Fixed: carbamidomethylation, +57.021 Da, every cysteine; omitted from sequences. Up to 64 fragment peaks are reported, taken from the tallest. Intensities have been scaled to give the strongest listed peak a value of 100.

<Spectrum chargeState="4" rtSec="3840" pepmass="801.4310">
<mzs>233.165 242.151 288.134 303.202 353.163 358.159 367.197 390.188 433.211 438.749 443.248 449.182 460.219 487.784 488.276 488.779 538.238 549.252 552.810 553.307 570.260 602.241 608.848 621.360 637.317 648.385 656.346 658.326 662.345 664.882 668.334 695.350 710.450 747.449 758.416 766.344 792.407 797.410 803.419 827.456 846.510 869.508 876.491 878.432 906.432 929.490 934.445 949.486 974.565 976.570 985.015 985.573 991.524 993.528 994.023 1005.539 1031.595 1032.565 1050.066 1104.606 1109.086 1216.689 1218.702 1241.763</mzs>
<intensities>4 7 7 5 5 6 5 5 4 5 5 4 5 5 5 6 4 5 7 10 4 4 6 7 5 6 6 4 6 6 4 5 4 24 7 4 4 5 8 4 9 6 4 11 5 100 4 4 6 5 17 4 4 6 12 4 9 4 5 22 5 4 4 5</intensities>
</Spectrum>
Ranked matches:
1) VNLHALVVEELQPAEFLHFKEELVDGVK: 0.90
PTMs: none; Molecular formula: C148H232N36O43; Monoisotopic mass: 3201.7074 Da; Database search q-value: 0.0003
Matched peaks: 242.15 = LQ internal, 303.20 = y3+, 358.16 = VEE internal, 488.28 = b9++, 552.81 = b10++, 648.39 = b6+, 695.35 = PAEFLH internal, 747.45 = b7+, 846.51 = b8+, 929.49 = y16++, 985.02 = y17-NH3++, 993.53 = y17++, 994.02 = y17++ isotope, 1050.07 = y18++, 1104.61 = b10+

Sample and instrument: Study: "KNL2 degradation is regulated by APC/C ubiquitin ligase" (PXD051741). The material is from Arabidopsis thaliana. Sample conditions: extract: IgG bead affinity purification, in-gel tryptic digest. Digestion was done with trypsin. The instrument in this experiment was maXis.